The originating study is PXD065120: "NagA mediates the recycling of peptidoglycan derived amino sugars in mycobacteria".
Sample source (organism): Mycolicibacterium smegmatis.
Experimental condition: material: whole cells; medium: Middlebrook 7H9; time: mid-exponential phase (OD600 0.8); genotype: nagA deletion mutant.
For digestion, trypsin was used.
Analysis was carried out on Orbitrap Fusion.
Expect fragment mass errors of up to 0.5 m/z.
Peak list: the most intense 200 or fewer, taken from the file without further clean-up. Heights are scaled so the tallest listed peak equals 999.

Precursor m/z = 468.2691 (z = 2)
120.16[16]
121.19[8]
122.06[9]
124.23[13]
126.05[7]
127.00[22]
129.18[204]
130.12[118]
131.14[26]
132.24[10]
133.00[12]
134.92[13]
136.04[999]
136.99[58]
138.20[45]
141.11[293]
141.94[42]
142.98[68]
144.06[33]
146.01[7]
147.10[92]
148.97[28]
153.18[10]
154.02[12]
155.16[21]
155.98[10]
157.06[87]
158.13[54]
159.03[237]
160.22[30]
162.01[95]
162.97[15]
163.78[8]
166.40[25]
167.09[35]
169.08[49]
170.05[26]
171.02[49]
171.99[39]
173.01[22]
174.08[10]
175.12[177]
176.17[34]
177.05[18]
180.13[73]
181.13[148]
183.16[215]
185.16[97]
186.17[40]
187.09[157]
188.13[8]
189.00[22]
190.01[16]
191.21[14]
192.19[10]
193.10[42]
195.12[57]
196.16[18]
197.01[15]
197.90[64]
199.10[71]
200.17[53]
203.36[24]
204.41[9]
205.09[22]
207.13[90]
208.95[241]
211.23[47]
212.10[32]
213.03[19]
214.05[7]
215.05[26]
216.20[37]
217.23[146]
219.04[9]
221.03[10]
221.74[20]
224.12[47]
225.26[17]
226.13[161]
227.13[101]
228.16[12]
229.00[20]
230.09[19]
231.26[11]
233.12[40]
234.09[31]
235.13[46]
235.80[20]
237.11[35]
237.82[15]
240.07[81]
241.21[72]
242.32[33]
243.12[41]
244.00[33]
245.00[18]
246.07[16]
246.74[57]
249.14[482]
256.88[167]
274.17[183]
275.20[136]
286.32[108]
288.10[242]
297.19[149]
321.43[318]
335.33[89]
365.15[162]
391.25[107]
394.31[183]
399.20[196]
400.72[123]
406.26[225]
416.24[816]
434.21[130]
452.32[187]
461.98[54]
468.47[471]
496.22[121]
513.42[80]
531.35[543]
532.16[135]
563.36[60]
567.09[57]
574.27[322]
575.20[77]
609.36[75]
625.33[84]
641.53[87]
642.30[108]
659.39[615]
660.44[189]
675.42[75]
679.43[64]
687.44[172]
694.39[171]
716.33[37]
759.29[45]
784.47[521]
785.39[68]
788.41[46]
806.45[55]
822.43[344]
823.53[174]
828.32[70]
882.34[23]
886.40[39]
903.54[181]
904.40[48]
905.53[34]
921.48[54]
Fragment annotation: {"147.10": "y1 +K", "416.24": "y3 +LR", "531.35": "y4 +D", "659.39": "y5 +Q", "822.43": "y6 +Y", "129.18": "y1-H2O", "399.20": "y3-NH3", "642.30": "y5-NH3", "249.14": "a2", "136.04": "Imm-Y", "532.16": "y4 13C", "660.44": "y5 13C", "823.53": "y6 13C"}
Shortlist:
1) LYQDLRK (confidence 85%)
2) another sequence or form (confidence 15%)
Elemental formula: C42H70N12O12; Calculated monoisotopic mass: 934.5236 Da; Error: +0.0 ppm; Intensity explained: 32%; Observed mass: 934.524 Da; Stretches of unproven order: L5-R6